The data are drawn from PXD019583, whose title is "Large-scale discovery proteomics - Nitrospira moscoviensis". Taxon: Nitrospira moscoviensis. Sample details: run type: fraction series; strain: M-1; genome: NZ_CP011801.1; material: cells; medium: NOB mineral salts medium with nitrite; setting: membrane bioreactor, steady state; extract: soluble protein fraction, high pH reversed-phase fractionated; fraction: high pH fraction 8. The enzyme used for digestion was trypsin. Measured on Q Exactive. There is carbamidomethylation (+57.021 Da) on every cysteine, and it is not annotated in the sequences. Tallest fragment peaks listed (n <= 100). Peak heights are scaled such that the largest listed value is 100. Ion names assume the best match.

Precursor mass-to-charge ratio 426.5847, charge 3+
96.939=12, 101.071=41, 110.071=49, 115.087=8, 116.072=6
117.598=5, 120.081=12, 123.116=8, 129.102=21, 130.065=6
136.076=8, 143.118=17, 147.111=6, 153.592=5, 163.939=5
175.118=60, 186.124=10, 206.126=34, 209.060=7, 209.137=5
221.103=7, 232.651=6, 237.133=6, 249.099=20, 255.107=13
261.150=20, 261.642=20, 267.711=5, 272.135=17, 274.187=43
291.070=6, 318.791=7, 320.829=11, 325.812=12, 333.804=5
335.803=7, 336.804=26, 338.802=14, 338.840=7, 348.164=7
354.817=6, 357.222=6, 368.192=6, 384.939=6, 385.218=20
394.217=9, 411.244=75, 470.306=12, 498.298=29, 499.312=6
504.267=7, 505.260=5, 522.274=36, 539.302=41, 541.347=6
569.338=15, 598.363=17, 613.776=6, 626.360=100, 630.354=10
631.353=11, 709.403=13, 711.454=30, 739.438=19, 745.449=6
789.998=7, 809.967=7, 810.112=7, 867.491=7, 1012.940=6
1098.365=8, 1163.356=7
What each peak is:
y1 +R 175.12
y2 +V 274.19
y3 +H 411.24
y3^2 206.13
y4 +Q 539.30
y6 +GL 709.40
b2 +DR 272.14
b3 +L 385.22
b4 +L 498.30
b5 +A 569.34
b6 +G 626.36
b7 +L 739.44
y3-NH3 394.22
y4-NH3 522.27
y4-NH3^2 261.64
b2-NH3 255.11
b3-NH3 368.19
a3 357.22
a4 470.31
a6 598.36
internal HV-CO 209.14
internal HV 237.13
imm Q 101.07
imm H 110.07
Proposed sequence: DRLLAGLQHVR (confidence 99%)
Elemental formula: C55H96N20O15 | Mass error: -3.2 ppm | Matched intensity: 61% | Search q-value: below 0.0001 | Protein match: Chaperone protein ClpB (clpB, A0A0K2GCG7) | Protein positions: 133-143 | Organism: Nitrospira moscoviensis | Order taken from the database: D1-R2